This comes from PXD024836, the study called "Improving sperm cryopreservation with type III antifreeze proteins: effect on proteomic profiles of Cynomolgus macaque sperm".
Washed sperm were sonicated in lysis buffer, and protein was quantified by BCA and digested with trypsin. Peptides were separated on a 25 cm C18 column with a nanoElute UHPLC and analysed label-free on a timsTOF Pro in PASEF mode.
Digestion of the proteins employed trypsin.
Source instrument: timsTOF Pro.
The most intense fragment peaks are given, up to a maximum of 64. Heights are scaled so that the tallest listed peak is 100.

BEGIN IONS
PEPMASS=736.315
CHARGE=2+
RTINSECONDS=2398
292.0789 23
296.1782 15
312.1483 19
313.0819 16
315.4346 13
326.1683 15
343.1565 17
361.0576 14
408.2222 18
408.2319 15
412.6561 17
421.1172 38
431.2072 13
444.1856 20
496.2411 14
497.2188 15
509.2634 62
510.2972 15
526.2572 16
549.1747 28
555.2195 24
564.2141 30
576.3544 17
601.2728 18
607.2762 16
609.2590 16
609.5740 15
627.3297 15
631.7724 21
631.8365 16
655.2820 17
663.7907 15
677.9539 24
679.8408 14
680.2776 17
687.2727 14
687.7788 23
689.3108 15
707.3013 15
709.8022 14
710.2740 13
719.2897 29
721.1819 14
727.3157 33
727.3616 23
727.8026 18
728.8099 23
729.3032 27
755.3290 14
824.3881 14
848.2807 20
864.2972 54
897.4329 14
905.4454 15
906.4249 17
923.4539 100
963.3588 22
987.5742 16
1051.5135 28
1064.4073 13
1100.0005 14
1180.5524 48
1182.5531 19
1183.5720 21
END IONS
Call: C[Carbamidomethyl]MEQWEVTFNK
Confidence: confident
Not ruled out: none
PTMs: carbamidomethylation on C1
Molecular formula: C64H94N16O20S2
Calculated mass: 1470.6272 Da
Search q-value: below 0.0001
Peak annotations: 408.2222 y3, 509.2634 y4, 923.4539 y7, 1051.5135 y8, 526.2572 y8++, 1180.5524 y9, 292.0789 b2, 421.1172 b3, 549.1747 b4, 864.2972 b6, 963.3588 b7, 1064.4073 b8, 905.4454 y7-H2O, 906.4249 y7-NH3, 727.3157 parent-H2O++, 727.8026 parent-NH3++, 444.1856 internal EQW